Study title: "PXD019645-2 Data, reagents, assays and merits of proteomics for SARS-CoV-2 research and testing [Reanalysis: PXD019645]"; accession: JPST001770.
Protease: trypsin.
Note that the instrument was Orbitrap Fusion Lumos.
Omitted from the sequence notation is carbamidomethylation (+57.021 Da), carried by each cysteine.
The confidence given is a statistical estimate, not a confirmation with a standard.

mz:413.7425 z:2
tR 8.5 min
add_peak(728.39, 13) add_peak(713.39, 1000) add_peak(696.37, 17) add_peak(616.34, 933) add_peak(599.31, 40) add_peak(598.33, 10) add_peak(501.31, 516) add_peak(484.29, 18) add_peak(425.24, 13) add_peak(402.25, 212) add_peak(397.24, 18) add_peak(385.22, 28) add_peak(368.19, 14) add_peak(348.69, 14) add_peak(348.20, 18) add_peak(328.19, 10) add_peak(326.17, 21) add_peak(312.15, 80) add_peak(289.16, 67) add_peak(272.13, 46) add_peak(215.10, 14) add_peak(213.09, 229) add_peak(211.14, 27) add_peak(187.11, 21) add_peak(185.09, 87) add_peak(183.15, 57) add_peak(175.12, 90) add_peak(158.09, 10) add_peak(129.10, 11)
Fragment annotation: 175.12: y1, 289.16: y2, 402.25: y3, 501.31: y4, 616.34: y5, 713.39: y6, 211.14: b2, 326.17: b3, 425.24: b4, 158.09: y1-NH3, 272.13: y2-NH3, 385.22: y3-NH3, 484.29: y4-NH3, 598.33: y5-H2O, 599.31: y5-NH3, 696.37: y6-NH3, 348.20: y6-H2O(2+), 183.15: a2, 397.24: a4, 185.09: internal PD-CO, 187.11: internal DV-CO, 213.09: internal PD, 215.10: internal DV, 312.15: internal PDV, 328.19: internal DVL
Best hit: LPDVLNR
Assignment confidence: 99%
Runners-up: none found
Modified residues: none; Formula: C36H63N11O11; Mass error: -0.5 ppm; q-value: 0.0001; Measured neutral mass: 825.470 Da